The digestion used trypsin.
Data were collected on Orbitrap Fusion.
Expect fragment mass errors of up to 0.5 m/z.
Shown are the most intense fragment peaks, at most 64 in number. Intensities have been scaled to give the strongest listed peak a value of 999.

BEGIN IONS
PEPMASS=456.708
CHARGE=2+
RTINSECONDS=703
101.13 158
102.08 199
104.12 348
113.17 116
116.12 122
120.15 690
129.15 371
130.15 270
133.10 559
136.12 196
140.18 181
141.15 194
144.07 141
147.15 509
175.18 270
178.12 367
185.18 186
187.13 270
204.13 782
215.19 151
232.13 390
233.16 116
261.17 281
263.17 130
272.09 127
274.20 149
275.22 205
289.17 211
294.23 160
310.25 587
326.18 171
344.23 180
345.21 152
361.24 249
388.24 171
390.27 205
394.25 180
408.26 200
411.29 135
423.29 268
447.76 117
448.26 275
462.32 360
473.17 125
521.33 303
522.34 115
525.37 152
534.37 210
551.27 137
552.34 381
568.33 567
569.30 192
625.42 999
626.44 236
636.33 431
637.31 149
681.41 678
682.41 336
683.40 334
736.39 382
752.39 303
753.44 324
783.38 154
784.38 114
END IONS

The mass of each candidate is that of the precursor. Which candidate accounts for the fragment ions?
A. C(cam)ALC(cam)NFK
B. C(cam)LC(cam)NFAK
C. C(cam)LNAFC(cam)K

(A)
Count the b and y ions that match: 8 for A, 3 for B and 6 for C.

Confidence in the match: 0.99
Fragment matches: 204.13 [a2]; 120.15 [F immonium]; 681.41 [y5]; 568.33 [y4]; 133.10 [a1]; 147.15 [y1]; 232.13 [b2]; 129.15 [y1-H2O]; 682.41 [y5+i]; 752.39 [y6]; 390.27 [y3-H2O]; 408.26 [y3]; 569.30 [y4+i]; 294.23 [y2]; 345.21 [b3]; 551.27 [y4-NH3]; 447.76 [precursor-H2O^2]